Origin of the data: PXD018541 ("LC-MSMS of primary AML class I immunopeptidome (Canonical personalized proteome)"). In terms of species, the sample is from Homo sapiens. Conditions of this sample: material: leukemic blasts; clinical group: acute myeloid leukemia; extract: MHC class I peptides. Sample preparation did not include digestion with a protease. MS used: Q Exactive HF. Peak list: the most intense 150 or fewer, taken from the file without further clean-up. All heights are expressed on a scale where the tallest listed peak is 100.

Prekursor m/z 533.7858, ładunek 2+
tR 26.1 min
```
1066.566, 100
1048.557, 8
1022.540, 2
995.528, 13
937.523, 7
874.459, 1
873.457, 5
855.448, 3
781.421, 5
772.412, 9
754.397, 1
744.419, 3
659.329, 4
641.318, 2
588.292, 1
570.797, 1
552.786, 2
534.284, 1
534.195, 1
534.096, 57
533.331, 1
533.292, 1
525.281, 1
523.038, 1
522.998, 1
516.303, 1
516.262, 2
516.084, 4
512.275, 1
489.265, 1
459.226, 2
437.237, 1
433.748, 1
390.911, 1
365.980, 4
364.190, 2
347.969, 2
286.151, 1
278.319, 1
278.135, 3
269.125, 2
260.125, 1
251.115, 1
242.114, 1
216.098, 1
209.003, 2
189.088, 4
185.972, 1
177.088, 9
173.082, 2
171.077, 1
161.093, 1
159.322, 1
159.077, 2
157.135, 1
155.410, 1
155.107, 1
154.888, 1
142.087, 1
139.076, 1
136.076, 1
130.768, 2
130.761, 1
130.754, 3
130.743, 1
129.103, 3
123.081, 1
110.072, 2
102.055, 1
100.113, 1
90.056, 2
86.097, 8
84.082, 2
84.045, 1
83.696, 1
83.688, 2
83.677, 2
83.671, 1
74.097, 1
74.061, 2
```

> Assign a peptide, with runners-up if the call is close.
ERYRAITSA 0.99

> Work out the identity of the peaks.
1066.566 = p | 772.412 = b6-NH3 | 177.088 = y2 | 86.097 = Imm-L/I | 937.523 = y8 | 781.421 = y7 | 873.457 = b7-NH3 | 659.329 = b5-NH3 | 278.135 = y3 | 74.061 = Imm-T | 269.125 = b2-NH3 | 90.056 = y1 | 159.077 = y2-H2O | 102.055 = a1 | 286.151 = b2 | 136.076 = Imm-Y | 84.045 = Imm-E-H2O | 489.265 = b8++ | 588.292 = b4-NH3 | 437.237 = b7-NH3++ | 260.125 = y3-H2O | 874.459 = b7-NH3 iso1

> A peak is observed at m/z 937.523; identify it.
m/z 937.523 is y8: the last 8 residues (RYRAITSA), charge 1+.

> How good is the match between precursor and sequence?
Theory gives m/z 533.7856; the error is then +0.3 ppm.

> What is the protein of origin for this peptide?
Ras-related protein Rab-25 (RAB25, P57735), residues 72 to 80 (other genes whose proteins hold it: 2).

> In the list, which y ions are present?
y1, y2, y3, y7 and y8.